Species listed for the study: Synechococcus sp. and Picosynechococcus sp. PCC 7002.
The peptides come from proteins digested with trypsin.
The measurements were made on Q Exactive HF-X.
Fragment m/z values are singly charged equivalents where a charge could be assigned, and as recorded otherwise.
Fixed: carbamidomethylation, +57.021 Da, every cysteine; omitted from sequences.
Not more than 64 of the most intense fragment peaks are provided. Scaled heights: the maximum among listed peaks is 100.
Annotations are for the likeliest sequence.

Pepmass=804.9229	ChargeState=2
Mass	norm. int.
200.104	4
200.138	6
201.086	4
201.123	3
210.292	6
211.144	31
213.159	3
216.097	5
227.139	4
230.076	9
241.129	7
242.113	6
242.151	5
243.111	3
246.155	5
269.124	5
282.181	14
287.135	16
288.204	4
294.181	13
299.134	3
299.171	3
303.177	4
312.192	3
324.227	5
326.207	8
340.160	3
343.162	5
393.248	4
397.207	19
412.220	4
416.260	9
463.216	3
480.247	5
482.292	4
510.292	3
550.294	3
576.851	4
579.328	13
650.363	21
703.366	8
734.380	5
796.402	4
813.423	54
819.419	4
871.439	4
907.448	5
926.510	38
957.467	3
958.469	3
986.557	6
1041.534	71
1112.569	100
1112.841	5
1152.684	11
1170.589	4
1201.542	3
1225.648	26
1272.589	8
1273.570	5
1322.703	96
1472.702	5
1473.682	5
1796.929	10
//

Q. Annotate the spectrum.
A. 1112.569: y9; 1322.703: y11; 1041.534: y8; 813.423: y6; 926.510: y7; 211.144: internal PI; 1225.648: y10; 650.363: y5; 397.207: internal PIAD; 287.135: b3; 282.181: internal PIA; 294.181: internal TPI-H2O; 579.328: y4; 416.260: y3; 703.366: y12-H2O++; 269.124: b3-H2O; 480.247: b5-NH3; 216.097: internal NT; 242.151: internal LQ; 796.402: precursor-NH3++; 303.177: y2; 312.192: internal TPI; 510.292: internal PIADI; 550.294: b6-H2O; 463.216: internal ADIY

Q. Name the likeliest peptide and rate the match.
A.
#1 ANTPIADIYAYLQR, near certain, 99%

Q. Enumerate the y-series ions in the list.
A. y2, y3, y4, y5, y6, y7, y8, y9, y10 and y11.

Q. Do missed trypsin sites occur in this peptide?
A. None were missed.

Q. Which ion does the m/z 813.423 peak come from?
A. m/z 813.423 corresponds to y6, i.e. the last 6 residues (YAYLQR), charge 1+.